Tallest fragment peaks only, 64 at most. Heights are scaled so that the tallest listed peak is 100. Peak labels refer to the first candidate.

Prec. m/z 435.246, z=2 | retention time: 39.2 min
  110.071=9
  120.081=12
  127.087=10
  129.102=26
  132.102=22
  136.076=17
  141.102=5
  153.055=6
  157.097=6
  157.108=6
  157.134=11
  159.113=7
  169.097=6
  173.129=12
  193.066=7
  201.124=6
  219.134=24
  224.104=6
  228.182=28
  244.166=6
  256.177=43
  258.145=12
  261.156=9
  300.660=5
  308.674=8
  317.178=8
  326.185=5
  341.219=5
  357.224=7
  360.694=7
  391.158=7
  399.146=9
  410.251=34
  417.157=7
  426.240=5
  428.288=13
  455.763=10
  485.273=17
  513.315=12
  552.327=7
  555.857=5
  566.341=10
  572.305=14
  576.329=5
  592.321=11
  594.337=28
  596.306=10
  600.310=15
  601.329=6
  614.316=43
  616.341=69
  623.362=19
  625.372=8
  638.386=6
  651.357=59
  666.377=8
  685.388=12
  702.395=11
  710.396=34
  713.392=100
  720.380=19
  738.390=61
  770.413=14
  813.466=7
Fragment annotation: 132.102 -> y1 +L, 219.134 -> y2 +S, 614.316 -> y7, 256.177 -> b2 +RV, 410.251 -> b4 +PG, 594.337 -> b6 +PS, 651.357 -> b7 +G, 326.185 -> b7^2, 738.390 -> b8 +S, 201.124 -> y2-18, 258.145 -> y3-18, 596.306 -> y7-18, 576.329 -> b6-18, 317.178 -> b7-18^2, 720.380 -> b8-18, 360.694 -> b8-18^2, 228.182 -> a2, 566.341 -> a6, 623.362 -> a7, 710.396 -> a8, 426.240 -> precursor-18^2
Interpretation: RVPGPSGSL 99%
Calculated monoisotopic mass: 868.4767 Da; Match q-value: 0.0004; Residues the ladder does not order: R1-V2, P3-G4, P5-S6

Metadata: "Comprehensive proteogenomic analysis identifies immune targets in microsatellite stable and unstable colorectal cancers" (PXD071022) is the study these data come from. Organism(s): Homo sapiens. Sample conditions: material: primary tumor tissue (colon); clinical group: colorectal adenocarcinoma; extract: HLA class I peptides (W6/32 immunoprecipitation). Proteolytic digestion was not part of the sample preparation. Acquisition instrument: Orbitrap Ascend.